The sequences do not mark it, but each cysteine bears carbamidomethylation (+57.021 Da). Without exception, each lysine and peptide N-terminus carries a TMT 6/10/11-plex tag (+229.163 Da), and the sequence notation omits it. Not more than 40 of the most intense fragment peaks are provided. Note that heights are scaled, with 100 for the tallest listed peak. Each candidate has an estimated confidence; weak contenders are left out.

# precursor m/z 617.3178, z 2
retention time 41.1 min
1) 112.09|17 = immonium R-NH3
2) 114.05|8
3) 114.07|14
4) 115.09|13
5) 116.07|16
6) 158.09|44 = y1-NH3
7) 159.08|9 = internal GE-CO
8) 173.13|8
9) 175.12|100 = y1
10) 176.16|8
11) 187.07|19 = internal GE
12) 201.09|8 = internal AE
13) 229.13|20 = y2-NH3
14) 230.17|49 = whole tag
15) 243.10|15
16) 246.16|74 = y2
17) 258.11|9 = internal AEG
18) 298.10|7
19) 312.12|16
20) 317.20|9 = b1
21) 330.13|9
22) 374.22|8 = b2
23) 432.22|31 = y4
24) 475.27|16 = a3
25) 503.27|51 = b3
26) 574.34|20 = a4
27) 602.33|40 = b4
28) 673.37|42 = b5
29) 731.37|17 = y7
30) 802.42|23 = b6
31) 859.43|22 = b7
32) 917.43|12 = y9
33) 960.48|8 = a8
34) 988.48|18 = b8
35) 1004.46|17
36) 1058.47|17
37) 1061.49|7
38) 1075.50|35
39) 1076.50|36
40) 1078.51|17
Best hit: SGEVAEGEAR, 0.99
Mods: only the fixed ones | Precursor mass error: +0.9 ppm | Explained intensity: 73% | Species: Homo sapiens | Observed mass: 1232.621 Da

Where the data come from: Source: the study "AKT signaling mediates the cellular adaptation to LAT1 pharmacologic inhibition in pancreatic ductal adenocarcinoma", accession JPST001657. Sampled organism(s): Homo sapiens. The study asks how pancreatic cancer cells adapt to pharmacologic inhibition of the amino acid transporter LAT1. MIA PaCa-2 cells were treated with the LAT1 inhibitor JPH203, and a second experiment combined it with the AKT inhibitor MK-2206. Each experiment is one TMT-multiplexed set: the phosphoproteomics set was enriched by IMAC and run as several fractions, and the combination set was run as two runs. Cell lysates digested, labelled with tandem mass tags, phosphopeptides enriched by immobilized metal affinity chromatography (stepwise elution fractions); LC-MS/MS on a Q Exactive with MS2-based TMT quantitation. The sample: strain: MIA PaCa-2; material: cells. Proteins were subjected to digestion with trypsin. Instrument = Q Exactive.